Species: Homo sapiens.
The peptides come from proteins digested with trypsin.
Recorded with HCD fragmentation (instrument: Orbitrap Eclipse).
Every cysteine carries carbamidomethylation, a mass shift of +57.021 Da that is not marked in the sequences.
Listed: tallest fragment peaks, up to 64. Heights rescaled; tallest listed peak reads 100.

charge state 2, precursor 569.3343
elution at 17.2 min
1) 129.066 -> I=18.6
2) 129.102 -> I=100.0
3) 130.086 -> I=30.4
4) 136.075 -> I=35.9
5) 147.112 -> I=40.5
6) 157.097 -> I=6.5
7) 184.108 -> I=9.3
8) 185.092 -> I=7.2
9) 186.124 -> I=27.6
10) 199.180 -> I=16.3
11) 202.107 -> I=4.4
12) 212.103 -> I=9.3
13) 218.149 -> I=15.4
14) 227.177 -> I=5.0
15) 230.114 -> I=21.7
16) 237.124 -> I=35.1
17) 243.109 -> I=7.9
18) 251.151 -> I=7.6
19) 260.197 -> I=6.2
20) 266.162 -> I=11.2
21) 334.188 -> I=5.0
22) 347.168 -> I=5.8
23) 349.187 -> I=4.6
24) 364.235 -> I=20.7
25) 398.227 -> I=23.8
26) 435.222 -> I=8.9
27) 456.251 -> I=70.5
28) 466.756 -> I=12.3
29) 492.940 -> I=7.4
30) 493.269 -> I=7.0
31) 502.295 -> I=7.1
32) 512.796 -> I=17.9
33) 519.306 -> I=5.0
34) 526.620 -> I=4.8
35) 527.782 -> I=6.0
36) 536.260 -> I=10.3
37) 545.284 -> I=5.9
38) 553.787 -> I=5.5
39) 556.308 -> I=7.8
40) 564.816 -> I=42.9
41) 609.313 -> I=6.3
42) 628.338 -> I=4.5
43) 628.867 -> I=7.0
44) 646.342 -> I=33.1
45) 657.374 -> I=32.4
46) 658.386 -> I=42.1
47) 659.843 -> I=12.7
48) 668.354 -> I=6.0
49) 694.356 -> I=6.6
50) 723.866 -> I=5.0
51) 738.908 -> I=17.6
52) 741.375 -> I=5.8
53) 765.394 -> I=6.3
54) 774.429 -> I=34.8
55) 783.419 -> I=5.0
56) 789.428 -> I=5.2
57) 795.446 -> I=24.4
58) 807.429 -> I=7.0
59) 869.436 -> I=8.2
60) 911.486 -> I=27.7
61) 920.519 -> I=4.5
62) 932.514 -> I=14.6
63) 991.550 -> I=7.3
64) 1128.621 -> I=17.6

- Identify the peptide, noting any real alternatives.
  ILHKGEELAK
Conf.: near certain, 99%

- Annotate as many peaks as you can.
  * 129.102 = y1-H2O
* 456.251 = y8^2+
* 147.112 = y1
* 774.429 = y7
* 646.342 = y6
* 130.086 = y1-NH3
* 911.486 = y8
* 364.235 = b3
* 512.796 = y9^2+
* 199.180 = a2
* 218.149 = y2
* 991.550 = b9
* 807.429 = b7
* 789.428 = b7-H2O
* 227.177 = b2
* 628.338 = y6-H2O
* 920.519 = b8
Another precursor seems to contribute: GATYGKPVHHGVNQLK [z=3] - b2 129.066, b3 230.114, y2 260.197, y4 502.295, y6 658.386, y7 795.446, y10 1128.621